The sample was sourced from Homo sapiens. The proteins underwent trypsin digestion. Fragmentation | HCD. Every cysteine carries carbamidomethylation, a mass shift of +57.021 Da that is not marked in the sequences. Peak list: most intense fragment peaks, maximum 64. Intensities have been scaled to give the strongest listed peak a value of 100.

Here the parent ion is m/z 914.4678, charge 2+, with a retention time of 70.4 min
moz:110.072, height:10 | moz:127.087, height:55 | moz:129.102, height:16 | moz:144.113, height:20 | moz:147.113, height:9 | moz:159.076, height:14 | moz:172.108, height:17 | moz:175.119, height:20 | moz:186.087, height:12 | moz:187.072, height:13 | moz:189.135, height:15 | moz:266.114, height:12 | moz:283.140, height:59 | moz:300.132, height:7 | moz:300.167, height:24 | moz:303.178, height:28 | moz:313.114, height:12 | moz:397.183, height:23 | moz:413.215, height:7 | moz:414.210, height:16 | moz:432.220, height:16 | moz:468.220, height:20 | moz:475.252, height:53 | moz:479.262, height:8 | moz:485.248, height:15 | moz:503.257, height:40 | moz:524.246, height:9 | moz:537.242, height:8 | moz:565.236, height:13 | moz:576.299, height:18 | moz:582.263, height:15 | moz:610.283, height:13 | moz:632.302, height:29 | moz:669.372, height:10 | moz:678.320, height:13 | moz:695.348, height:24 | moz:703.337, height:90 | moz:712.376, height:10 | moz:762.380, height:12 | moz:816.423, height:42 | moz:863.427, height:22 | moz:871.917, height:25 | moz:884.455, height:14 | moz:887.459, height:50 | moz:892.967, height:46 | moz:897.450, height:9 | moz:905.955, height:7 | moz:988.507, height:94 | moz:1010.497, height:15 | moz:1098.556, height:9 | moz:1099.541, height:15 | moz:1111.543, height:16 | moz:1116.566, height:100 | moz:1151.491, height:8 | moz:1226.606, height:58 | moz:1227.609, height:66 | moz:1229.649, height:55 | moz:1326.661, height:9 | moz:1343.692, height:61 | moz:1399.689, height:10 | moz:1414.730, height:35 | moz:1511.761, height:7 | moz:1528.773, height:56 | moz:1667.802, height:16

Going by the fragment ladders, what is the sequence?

Precursor m/z 914.4678 at 2+ works out to 1826.921 Da neutral mass.

y series from the C-terminal end, starting value H2O + H+ (19.018):
y1 175.119: +156.101 = R
y2 303.178: +128.059 = Q
y3 432.220: +129.042 = E
y4 503.257: +71.037 = A
y5 632.302: +129.045 = E
y6 703.337: +71.035 = A
y7 816.423: +113.086 = L/I
y8 887.459: +71.036 = A
y9 988.507: +101.048 = T
y10 1116.566: +128.059 = Q
y11 1229.649: +113.083 = L/I
y12 1343.692: +114.043 = N
y13 1414.730: +71.038 = A
y14 1528.773: +114.043 = N
MH+ exceeds the last y ion by 299.16, corresponding to maybe L/I + W; order not shown

b-ion ladder, read starting at the N-terminus, from a single proton (1.007):
b1 172.108: +171.101 = K with the terminal +43.01
b2 300.167: +128.059 = Q
b3 414.210: +114.043 = N
b4 485.248: +71.038 = A
b6 712.376: +227.128 = maybe A + R, or L/I + N, or Q + V; order not shown

Peptide matched to the spectrum: (+43.01)-KQNANLQTAIAEAEQR, computed mass 1826.923 Da. Telling L from I takes more than these masses.

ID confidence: 0.99
Assigned peaks: y1 175.119, y2 303.178, y3 432.220, y4 503.257, y5 632.302, y6 703.337, y7 816.423, y8 887.459, y9 988.507, y10 1116.566, y11 1229.649, y12 1343.692, y13 1414.730, y14 1528.773, b1 172.108, b2 300.167, b3 414.210, b4 485.248, b6 712.376, y10-H2O 1098.556, y10-NH3 1099.541, y12-NH3 1326.661, b2-NH3 283.140, b3-NH3 397.183, b4-NH3 468.220, b5-NH3 582.263, b6-NH3 695.348, a1 144.113, prec-NH3^2 905.955, int(NA) 186.087, int(NAN) 300.132, int(NANL) 413.215